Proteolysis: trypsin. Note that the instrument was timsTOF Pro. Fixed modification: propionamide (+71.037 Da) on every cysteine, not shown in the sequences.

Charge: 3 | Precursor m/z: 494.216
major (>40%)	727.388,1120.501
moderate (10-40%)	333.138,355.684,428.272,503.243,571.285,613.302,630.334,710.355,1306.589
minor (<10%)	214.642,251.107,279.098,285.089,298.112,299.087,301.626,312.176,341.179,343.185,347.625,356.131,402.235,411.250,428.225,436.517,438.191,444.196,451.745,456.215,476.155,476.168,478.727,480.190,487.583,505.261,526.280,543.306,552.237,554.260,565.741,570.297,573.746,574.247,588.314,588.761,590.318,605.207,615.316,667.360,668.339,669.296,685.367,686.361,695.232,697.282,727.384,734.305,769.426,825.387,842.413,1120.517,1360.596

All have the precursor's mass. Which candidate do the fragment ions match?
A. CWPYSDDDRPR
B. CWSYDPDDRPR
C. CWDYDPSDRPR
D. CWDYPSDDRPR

C, i.e. CWDYDPSDRPR.

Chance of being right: 99%
Annotation: 1120.501 [y9], 333.138 [a2], 710.355 [y6-NH3], 1306.589 [y10], 503.243 [y8^2+], 613.302 [y5-NH3], 355.684 [y6-NH3^2+], 428.272 [y3], 630.334 [y5], 543.306 [y4], 842.413 [y7], 727.384 [y6], 526.280 [y4-NH3], 411.250 [y3-NH3], 552.237 [y9-NH3^2+], 825.387 [y7-NH3], 214.642 [y3^2+], 279.098 [internal-DY], 476.155 [b3]